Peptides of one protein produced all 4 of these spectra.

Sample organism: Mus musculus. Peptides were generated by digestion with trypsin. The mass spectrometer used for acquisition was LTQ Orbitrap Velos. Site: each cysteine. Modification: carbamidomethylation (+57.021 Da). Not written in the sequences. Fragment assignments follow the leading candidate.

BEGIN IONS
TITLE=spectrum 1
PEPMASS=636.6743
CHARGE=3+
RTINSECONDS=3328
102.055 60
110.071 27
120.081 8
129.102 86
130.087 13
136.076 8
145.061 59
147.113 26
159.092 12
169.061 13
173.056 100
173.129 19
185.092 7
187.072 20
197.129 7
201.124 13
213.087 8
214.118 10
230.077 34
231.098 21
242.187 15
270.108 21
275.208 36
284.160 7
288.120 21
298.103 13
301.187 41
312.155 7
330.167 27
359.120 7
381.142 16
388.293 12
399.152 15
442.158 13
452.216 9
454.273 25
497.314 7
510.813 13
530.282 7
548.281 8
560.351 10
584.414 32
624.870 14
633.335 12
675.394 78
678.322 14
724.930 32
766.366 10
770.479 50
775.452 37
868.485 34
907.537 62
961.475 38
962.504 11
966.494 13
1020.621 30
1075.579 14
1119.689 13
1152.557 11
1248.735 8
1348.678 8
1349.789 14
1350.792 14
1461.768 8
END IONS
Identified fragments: 147.113 (y1 +K); 275.208 (y2 +K); 388.293 (y3 +I); 584.414 (y5 +PV); 770.479 (y7 +GE); 907.537 (y8 +H); 454.273 (y8 2+); 1020.621 (y9 +I); 510.813 (y9 2+); 1119.689 (y10 +V); 560.351 (y10 2+); 1248.735 (y11 +E); 624.870 (y11 2+); 1349.789 (y12 +T); 675.394 (y12 2+); 724.930 (y13 2+ +V); 775.452 (y14 2+ +T); 868.485 (y16 2+ +GE); 173.056 (b1 +[+43.0058]-E); 230.077 (b2 +G); 359.120 (b3 +E); 129.102 (y1-H2O); 130.087 (y1-NH3); 442.158 (b4-H2O); 145.061 (a1); 169.061 (int. GE-H2O); 173.129 (int. TV-CO); 187.072 (int. GE); 197.129 (int. PV); 201.124 (int. TV); 213.087 (int. ET-H2O); 231.098 (int. ET); 242.187 (int. IK); 270.108 (int. GET-H2O); 288.120 (int. GET); 312.155 (int. ETV-H2O); 330.167 (int. ETV); 102.055 (immonium E); 110.071 (immonium H); 1350.792 (y12 isotope)
ID: [+43.0058]-EGETVTEVIHGEPVIKK
Confidence in the match: 0.85
Close rivals: something else (prob. 0.15)

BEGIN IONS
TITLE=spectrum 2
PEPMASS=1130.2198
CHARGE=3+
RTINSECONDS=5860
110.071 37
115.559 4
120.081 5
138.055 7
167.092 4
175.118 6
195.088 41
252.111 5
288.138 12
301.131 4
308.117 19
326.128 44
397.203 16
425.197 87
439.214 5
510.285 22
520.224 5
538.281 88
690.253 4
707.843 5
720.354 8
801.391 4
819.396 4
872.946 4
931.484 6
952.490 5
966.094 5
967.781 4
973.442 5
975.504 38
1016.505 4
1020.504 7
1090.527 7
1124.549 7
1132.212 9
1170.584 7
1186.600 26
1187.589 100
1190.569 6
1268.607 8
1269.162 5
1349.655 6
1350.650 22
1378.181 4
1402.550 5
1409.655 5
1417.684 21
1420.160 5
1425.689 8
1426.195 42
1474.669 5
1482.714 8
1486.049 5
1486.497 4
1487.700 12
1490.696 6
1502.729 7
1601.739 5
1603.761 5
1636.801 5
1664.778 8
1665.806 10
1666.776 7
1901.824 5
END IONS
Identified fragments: 175.118 (y1 +R); 520.224 (y4 +NCA); 720.354 (y6 +TV); 975.504 (y9 +GVV); 1090.527 (y10 +N[+0.9840]); 1187.589 (y11 +P); 1350.650 (y12 +Y); 1487.700 (y13 +H); 1601.739 (y14 +N); 801.391 (y14 2+); 1016.505 (y18 2+); 1268.607 (y22 2+); 1426.195 (y25 2+ +PSM); 1482.714 (y26 2+ +I); 195.088 (b2 +HG); 326.128 (b3 +M); 425.197 (b4 +V); 538.281 (b5 +I); 707.843 (b13 2+); 1417.684 (y25-NH3 2+); 308.117 (b3-H2O); 167.092 (a2); 397.203 (a4); 510.285 (a5); 1124.549 (precursor-NH3 3+); 252.111 (int. NH); 288.138 (int. GMV); 301.131 (int. HY); 110.071 (immonium H); 120.081 (immonium F)
ID: HGMVIPSMYNNLGLFINHYPN[+0.9840]GVVTVNCAR
Confidence in the match: 0.99
Close rivals: nothing close

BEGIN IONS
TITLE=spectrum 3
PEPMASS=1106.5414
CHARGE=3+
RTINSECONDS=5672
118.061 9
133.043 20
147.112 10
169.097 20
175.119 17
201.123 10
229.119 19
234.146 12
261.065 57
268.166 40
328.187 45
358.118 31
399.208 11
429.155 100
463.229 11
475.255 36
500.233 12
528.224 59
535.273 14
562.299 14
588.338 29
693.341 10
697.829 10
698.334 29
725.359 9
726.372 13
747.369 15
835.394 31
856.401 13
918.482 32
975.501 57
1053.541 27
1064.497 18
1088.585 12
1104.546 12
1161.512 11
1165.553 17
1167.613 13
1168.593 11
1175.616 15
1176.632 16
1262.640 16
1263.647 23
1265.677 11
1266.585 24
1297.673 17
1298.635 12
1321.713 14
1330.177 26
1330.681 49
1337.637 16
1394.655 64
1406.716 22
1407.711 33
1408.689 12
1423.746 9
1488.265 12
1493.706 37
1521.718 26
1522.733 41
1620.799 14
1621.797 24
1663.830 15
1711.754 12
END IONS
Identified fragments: 147.112 (y1 +K); 234.146 (y2 +S); 535.273 (y5 +SDV); 698.334 (y6 +Y); 835.394 (y7 +H); 1064.497 (y9 +TQ); 1165.553 (y10 +T); 1266.585 (y11 +T); 1337.637 (y12 +A); 1394.655 (y13 +G); 697.829 (y13 2+); 1493.706 (y14 +V); 747.369 (y14 2+); 1663.830 (y16 +GI); 1330.177 (y25 2+); 261.065 (b2 +[+43.0058]-GC); 358.118 (b3 +P); 429.155 (b4 +A); 528.224 (b5 +V); 856.401 (b16 2+); 500.233 (a5); 169.097 (int. PA); 201.123 (int. ID-CO); 229.119 (int. ID); 268.166 (int. PAV); 399.208 (int. PAVM); 463.229 (int. PIDH); 562.299 (int. PIDHV); 725.359 (int. PIDHVY); 133.043 (immonium C(cam)); 1330.681 (y25 2+ isotope)
ID: [+43.0058]-GCPAVMPIDHVYGTLGIVGATTTQHYSDVSK
Confidence in the match: 0.90
Close rivals: nothing close

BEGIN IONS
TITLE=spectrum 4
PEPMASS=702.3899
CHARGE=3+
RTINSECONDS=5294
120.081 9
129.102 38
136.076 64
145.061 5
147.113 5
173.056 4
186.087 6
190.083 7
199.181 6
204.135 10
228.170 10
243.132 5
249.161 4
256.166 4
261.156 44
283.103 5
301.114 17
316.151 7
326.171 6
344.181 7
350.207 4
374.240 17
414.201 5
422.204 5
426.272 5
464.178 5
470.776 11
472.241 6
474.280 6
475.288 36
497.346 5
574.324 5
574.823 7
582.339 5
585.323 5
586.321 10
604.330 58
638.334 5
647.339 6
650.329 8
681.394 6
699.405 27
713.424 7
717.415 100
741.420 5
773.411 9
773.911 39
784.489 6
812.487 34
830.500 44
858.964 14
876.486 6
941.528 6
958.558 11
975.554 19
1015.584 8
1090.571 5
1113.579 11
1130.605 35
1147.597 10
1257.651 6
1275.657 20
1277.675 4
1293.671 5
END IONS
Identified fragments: 147.113 (y1 +K); 204.135 (y2 +G); 261.156 (y3 +G); 374.240 (y4 +I); 475.288 (y5 +T); 604.330 (y6 +E); 717.415 (y7 +L); 830.500 (y8 +I); 958.558 (y9 +Q); 1015.584 (y10 +G); 1130.605 (y11 +N[+0.9840]); 1293.671 (y12 +Y); 647.339 (y12 2+); 228.170 (b2 +VK); 497.346 (b5 +VGL); 699.405 (b7 +SD); 350.207 (b7 2+); 812.487 (b8 +L); 975.554 (b9 +Y); 1090.571 (b10 +N[+0.9840]); 1147.597 (b11 +G); 1275.657 (b12 +Q); 638.334 (b12 2+); 129.102 (y1-H2O); 586.321 (y6-H2O); 941.528 (y9-NH3); 470.776 (y9-H2O 2+); 1113.579 (y11-NH3); 681.394 (b7-H2O); 1257.651 (b12-H2O); 784.489 (a8); 145.061 (int. N[+0.9840]G-CO); 173.056 (int. N[+0.9840]G); 186.087 (int. GQ); 243.132 (int. LE); 301.114 (int. N[+0.9840]GQ); 316.151 (int. LSD); 326.171 (int. LET-H2O); 344.181 (int. LET); 414.201 (int. N[+0.9840]GQI); 464.178 (int. YN[+0.9840]GQ); 136.076 (immonium Y)
ID: VKVGLSDLYN[+0.9840]GQILETIGGK
Confidence in the match: 0.99
Close rivals: nothing close

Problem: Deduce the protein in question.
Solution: Periostin (Postn, Q62009).

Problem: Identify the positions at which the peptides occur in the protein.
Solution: GCPAVMPIDHVYGTLGIVGATTTQHYSDVSK (93-123), HGMVIPSMYNNLGLFINHYPNGVVTVNCAR (183-212), VKVGLSDLYNGQILETIGGK (438-457), EGETVTEVIHGEPVIKK (718-734).

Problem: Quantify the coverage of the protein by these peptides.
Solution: In residues: 98 of 838, or 12%.